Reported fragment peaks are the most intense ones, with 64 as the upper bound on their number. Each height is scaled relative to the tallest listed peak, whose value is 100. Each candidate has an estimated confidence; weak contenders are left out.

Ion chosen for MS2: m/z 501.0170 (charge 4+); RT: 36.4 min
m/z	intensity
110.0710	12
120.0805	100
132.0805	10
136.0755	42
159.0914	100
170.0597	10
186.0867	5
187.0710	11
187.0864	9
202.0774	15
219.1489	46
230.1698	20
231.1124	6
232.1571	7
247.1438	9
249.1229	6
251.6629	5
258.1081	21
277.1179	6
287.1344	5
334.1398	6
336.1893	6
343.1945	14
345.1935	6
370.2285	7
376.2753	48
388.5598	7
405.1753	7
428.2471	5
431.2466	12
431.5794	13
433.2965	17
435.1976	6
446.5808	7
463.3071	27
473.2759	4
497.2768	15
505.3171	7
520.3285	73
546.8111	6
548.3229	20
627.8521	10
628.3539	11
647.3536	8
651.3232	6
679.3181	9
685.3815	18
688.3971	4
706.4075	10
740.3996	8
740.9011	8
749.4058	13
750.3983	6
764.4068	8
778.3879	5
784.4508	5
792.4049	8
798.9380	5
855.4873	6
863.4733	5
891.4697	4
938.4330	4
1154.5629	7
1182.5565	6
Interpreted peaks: {"y1": 376.2753, "y2": 463.3071, "y2^2+": 232.1571, "y3": 520.3285, "y4": 706.4075, "y10^2+": 749.4058, "y11^2+": 798.9380, "b3": 258.1081, "b4": 405.1753, "b8": 938.4330, "b10": 1182.5565, "y3-H2O^2+": 251.6629, "y4-H2O": 688.3971, "y4-NH3^2+": 345.1935, "y10-H2O^2+": 740.3996, "y12-H2O^2+": 863.4733, "a10": 1154.5629, "int(GE)": 187.0710, "int(FV-CO)": 219.1489, "int(FV)": 247.1438, "int(EF-CO)": 249.1229, "int(EF)": 277.1179, "int(GEF)": 334.1398, "int(YDR)": 435.1976, "Imm-F": 120.0805, "Imm-Y": 136.0755, "Imm-W": 159.0914, "intact tag": 230.1698, "y10-H2O^2+ iso1": 740.9011}
ID: AGEFVYDRPFLWGSK(tmt) (prob. 0.99)
Mods: a TMT 6/10/11-plex tag on K15; Elemental formula: C93[13C]4H138N21[15N]O24; Precursor error: +1.5 ppm; Intensity explained: 66%; Stretches of unproven order: A1-E3, Y6-R8, P9-F10

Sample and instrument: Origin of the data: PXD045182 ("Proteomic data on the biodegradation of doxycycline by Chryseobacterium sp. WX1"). This one is from Chryseobacterium sp. P567. A doxycycline-degrading bacterium, Chryseobacterium sp. WX1, was studied to understand the molecular basis of doxycycline degradation. Cells were grown in triplicate in degradation medium with or without doxycycline (50 mg/L) for 24 h, and proteomes were compared by TMT-labelled quantitative proteomics, with the pooled TMT sample fractionated into 14 runs. Experimental condition: strain: WX1; material: cells; time: 24 h; medium: doxycycline degradation medium. The proteins were cleaved with trypsin. The fragmentation method was HCD, and the measurements were made on Orbitrap Exploris 480.